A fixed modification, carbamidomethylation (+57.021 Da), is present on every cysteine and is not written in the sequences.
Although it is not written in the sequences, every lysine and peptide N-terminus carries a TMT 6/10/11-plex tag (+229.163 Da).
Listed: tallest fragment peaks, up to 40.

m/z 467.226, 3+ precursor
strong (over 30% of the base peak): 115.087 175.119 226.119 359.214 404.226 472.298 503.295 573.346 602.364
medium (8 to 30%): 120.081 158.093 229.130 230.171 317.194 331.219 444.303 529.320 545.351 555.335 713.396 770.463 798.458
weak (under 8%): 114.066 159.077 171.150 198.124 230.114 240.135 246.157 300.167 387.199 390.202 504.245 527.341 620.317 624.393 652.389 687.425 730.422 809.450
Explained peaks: 175.119 (y1), 620.317 (y5), 390.202 (b1), 504.245 (b2), 158.093 (y1-17), 120.081 (imm(F)), 230.171 (intact tag)
Interpretation: CNFESNFPR
Confidence: 65%
Other contenders: other, probability 35%
Precursor neutral mass: 1398.656 Da

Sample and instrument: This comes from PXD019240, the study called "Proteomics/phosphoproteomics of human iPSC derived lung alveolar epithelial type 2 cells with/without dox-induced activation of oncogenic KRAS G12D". The sample is from Homo sapiens. Recorded for this sample: strain: iPSC line with NKX2-1 GFP and SFTPC tdTomato reporters; material: iPSC-derived alveolar epithelial type 2 cells; genotype: doxycycline-inducible KRAS G12D in AAVS1; extract: whole proteome; tmt mix: doxycycline vs vehicle. Enzyme: trypsin. These spectra were measured on Q Exactive HF-X. Fragments with a clear isotope pattern were recalculated as singly charged ions.